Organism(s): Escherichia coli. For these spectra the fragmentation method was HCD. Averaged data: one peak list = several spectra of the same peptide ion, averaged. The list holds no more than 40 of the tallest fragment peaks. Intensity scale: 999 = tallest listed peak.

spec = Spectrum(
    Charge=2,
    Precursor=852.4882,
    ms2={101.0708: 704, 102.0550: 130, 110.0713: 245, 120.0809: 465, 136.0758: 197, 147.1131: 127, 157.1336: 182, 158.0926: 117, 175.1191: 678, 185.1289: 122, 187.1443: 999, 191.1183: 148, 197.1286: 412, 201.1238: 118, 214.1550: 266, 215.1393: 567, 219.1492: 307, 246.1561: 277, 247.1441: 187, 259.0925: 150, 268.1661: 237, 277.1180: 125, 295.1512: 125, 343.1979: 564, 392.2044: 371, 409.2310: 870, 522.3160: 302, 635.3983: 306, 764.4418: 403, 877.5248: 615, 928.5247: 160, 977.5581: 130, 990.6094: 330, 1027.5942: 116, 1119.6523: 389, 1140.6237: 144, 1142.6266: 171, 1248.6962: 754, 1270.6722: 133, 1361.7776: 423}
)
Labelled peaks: 187.1443: a2+, 409.2310: y3+, 1248.6962: y10+, 101.0708: Q immonium, 175.1191: y1+, 877.5248: y7+, 215.1393: b2+, 343.1979: b3+, 1361.7776: y11+, 197.1286: b2-H2O+, 764.4418: y6+, 1119.6523: y9+, 392.2044: y3-NH3+, 990.6094: y8+, 635.3983: y5+, 522.3160: y4+, 110.0713: H immonium, 259.0925: EE internal, 102.0550: E immonium, 295.1512: y2-NH3+, 158.0926: y1-NH3+
What it could be:
- TLQIEEILELLPHR, high, 99%
Modifications: none; Molecular formula: C77H130N20O23; Monoisotopic mass: 1702.9618 Da; Share of listed intensity explained: 72%; Cleavages seen: 11 of 13; Organism: Escherichia coli; Residues the ladder does not order: T1-L2, P12-H13